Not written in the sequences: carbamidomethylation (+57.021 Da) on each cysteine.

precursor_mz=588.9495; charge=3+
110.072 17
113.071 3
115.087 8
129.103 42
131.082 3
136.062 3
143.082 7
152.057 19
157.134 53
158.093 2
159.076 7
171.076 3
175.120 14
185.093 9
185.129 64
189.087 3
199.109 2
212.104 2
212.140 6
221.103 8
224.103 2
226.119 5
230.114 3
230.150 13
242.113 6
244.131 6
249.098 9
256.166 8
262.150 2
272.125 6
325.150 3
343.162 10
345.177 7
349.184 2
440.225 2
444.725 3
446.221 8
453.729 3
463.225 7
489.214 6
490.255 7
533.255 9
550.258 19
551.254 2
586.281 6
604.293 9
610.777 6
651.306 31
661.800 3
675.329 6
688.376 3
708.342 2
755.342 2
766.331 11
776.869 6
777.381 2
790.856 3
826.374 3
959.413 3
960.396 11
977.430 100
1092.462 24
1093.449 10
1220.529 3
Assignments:
ion	m/z
AA-CO internal	115.09
AS-CO internal	131.08
AA internal	143.08
a(2)	157.13
y(1)-NH3	158.09
AS internal	159.08
ST-H2O internal	171.08
y(1)	175.12
b(2)	185.13
ST internal	189.09
PN internal	212.10
TK-H2O internal	212.14
AAS internal	230.11
TK internal	230.15
KD internal	244.13
b(3)	256.17
y(2)	262.15
TKD internal	345.18
y(3)	349.18
TTKD internal	446.22
y(4)	463.23
y(9)++	489.21
y(5)	550.26
y(16)+++	551.25
y(11)++	610.78
y(6)	651.31
y(14)++	755.34
y(7)	766.33
y(15)++	790.86
y(16)++	826.37
y(9)-H2O	959.41
y(9)-NH3	960.40
y(9)	977.43
y(10)	1092.46
y(11)	1220.53
Ranked matches:
* IAASTTKDPNDTSNSSR (0.99)
Mods: none
Monoisotopic mass: 1763.8286 Da
Explained intensity: 68%
Protein match: 3-hydroxybutyryl CoA dehydrogenase (NCU09553, Q7S2A8)
Precursor neutral mass: 1763.827 Da
Stretches of unproven order: S4-T6, P9-N10

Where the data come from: The specimen is from Neurospora crassa. Experimental condition: strain: FGSC 2489; genotype: wild type; medium: Vogel's salts, pre-grown on 2% sucrose; treatment: D-xylose; dose: 2 mM; time: 2 minute. The digesting enzyme was trypsin. The spectra were recorded on Q Exactive.